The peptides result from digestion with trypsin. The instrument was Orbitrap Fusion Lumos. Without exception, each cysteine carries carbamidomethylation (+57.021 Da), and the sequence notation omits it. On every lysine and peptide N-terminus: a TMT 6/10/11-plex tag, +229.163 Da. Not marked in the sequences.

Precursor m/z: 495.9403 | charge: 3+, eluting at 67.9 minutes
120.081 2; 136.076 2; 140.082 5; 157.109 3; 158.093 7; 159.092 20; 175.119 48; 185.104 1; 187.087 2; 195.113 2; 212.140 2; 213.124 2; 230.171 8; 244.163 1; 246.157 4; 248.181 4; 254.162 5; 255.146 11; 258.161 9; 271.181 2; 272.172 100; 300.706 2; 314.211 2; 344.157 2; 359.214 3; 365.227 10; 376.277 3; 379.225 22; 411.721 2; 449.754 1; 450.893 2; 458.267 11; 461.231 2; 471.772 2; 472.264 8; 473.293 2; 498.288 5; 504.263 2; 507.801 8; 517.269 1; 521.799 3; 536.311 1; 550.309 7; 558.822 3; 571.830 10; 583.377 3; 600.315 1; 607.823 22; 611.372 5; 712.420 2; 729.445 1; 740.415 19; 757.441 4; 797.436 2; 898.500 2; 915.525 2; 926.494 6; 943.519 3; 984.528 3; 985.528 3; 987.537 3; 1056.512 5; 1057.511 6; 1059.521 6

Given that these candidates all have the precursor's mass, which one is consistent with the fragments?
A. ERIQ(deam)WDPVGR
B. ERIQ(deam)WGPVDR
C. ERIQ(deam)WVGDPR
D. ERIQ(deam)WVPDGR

Final answer: C, ERIQ(deam)WVGDPR.

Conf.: 0.85
Peak assignments: [(175.119, "y1"), (272.172, "y2"), (359.214, "b1"), (258.161, "b2++"), (757.441, "b4"), (379.225, "b4++"), (943.519, "b5"), (472.264, "b5++"), (521.799, "b6++"), (550.309, "b7++"), (607.823, "b8++"), (157.109, "y1-H2O"), (158.093, "y1-NH3"), (254.162, "y2-H2O"), (255.146, "y2-NH3"), (498.288, "b2-NH3"), (611.372, "b3-NH3"), (740.415, "b4-NH3"), (926.494, "b5-NH3"), (729.445, "a4"), (915.525, "a5"), (159.092, "W immonium"), (230.171, "cleaved tag")]